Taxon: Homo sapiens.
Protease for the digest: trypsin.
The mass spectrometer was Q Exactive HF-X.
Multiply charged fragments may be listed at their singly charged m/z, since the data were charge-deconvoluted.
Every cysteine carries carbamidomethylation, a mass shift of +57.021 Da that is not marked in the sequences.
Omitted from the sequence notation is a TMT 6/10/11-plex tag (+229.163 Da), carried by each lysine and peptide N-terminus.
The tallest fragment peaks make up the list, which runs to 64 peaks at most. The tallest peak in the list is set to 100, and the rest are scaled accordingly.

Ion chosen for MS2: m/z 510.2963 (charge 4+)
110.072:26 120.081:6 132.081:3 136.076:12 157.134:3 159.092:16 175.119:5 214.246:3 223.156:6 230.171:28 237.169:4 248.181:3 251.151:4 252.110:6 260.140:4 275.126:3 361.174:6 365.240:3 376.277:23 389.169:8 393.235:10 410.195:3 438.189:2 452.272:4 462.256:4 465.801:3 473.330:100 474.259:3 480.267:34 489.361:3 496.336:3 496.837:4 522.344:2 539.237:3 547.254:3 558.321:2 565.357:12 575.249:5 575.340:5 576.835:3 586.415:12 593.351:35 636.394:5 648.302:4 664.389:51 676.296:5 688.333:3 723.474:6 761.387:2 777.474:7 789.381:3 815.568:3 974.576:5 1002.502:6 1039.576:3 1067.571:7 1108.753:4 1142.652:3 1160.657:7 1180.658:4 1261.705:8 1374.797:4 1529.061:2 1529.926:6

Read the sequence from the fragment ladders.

With m/z 510.2963 and charge 4+, the precursor has a neutral mass of 2037.156 Da.

Here is the y series, read from the C-terminus and starting from water plus a proton (19.018):
y1 376.277: +357.259 = K(+229.16)
y2 473.330: +97.053 = P
y3 586.415: +113.085 = L/I
y4 723.474: +137.059 = H
y(n) 974.576: +251.102 = possibly H + N
y(n) 1160.657: +186.081 = W
y(n) 1261.705: +101.048 = T
y(n) 1374.797: +113.092 = L/I
Beyond the last y ion, up to the whole peptide (MH+): 663.37 = residues left unassigned

In the b series, reading runs from the N-terminus and begins at a proton (1.007):
b1 393.235: +392.228 = Y with the terminal +229.16
b2 480.267: +87.032 = S
b3 593.351: +113.084 = L/I
b4 664.389: +71.038 = A
b5 777.474: +113.085 = L/I

Reading, N- to C-terminus: YSLALTW[251.102]HLPK (unresolved stretches are given as masses). L = Leu or Ile.

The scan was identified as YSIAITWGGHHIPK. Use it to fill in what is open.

The gap of 251.102 is GGH, calculated 251.102.
The peptide's calculated mass is 2037.157 Da.

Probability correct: 0.99
Matched peaks:
imm(H)	110.07
imm(Y)	136.08
imm(W)	159.09
HI-CO internal	223.16
whole tag	230.17
y(2)^2+	237.17
HI internal	251.15
GGH internal	252.11
HH internal	275.13
a(1)	365.24
y(1)	376.28
GGHH internal	389.17
b(1)	393.24
WGGH internal	438.19
a(2)	452.27
b(2)-H2O	462.26
y(2)	473.33
b(2)	480.27
a(3)	565.36
b(3)-H2O	575.34
y(3)	586.42
b(3)	593.35
a(4)	636.39
b(4)	664.39
y(4)	723.47
b(5)	777.47
y(7)	974.58
y(8)	1160.66
y(9)	1261.71
y(10)	1374.80